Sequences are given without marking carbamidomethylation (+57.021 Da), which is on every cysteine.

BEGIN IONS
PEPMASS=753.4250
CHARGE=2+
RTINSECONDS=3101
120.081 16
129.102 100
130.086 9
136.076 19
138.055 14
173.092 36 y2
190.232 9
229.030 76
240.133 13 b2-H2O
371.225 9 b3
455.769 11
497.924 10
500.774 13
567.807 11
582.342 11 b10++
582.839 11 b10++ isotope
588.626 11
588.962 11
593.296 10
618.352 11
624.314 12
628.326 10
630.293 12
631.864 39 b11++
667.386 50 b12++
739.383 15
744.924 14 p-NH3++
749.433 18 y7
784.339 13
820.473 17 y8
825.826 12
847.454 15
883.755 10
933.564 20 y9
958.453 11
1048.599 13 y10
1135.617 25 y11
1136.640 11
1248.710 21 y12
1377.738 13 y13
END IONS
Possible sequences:
1) KELSDIAHRIVAPG [secure, 99%]
Modifications: none; Monoisotopic mass: 1504.8362 Da; Precursor error: -0.5 ppm; Share of listed intensity explained: 41%; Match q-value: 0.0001; Observed mass: 1504.835 Da

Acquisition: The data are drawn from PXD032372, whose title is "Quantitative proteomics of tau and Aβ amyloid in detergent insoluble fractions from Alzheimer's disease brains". Sampled organism(s): Homo sapiens. The sample: material: frontal cortex; clinical group: Alzheimer's disease. The peptides come from proteins digested with Lys-N. The peptide ions were fragmented by HCD; the mass spectrometer was Orbitrap Eclipse.